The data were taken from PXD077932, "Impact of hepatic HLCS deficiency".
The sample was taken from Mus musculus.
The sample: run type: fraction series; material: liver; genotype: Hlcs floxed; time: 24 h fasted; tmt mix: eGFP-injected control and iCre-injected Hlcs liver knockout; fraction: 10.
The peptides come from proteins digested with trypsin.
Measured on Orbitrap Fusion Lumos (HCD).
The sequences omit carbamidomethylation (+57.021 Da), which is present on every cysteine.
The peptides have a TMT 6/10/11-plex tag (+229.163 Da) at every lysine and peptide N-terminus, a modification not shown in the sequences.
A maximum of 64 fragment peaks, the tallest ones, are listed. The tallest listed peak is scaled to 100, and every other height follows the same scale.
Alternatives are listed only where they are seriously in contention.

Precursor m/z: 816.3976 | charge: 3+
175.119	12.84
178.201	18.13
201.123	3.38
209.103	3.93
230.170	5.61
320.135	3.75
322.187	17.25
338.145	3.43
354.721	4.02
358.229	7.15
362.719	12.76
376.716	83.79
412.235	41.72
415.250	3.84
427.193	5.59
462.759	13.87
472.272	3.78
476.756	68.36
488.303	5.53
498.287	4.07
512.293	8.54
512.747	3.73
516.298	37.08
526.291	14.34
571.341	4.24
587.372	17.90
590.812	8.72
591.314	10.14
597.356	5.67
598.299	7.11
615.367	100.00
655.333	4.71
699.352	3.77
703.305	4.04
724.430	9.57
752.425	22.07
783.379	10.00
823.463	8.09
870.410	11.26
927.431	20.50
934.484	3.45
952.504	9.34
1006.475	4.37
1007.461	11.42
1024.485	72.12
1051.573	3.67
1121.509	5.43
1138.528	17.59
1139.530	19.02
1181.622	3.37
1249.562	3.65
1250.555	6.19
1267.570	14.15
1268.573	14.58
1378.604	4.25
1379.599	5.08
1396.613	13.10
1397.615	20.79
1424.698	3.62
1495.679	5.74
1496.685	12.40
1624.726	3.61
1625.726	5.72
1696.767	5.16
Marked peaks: 615.367 = b4 | 376.716 = b5^2 | 1024.485 = y9 | 476.756 = b7^2 | 412.235 = b6^2 | 516.298 = b3 | 752.425 = b5 | 1397.615 = y12+i | 927.431 = y8 | 1139.530 = y10+i | 587.372 = a4 | 1138.528 = y10 | 322.187 = y2 | 1268.573 = y11+i | 526.291 = b8^2 | 1267.570 = y11 | 1396.613 = y12 | 175.119 = y1 | 1007.461 = y9-17 | 870.410 = y7 | 591.314 = b9^2+i | 783.379 = y6 | 724.430 = a5 | 952.504 = b7 | 590.812 = b9^2 | 823.463 = b6 | 358.229 = b1 | 598.299 = y4 | 1250.555 = y11-17 | 1495.679 = y13 | 1625.726 = y14+i | 597.356 = b4-18 | 230.170 = cleaved tag | 427.193 = y7-17^2 | 488.303 = a3 | 1121.509 = y10-17 | 1379.599 = y12-18+i | 655.333 = b10^2 | 1006.475 = y9-18 | 1378.604 = y12-18 | 498.287 = b3-18 | 209.103 = int HA | 415.250 = b2 | 320.135 = int HAE-18 | 512.747 = y9^2 | 1051.573 = b8 | 1249.562 = y11-18 | 1624.726 = y14 | 338.145 = int HAE | 201.123 = int TV
Possible peptides:
1. QGTVHAEVEENPGSGQFEFR 99%
Error: -0.3 ppm
Bonds covered: 17 of 19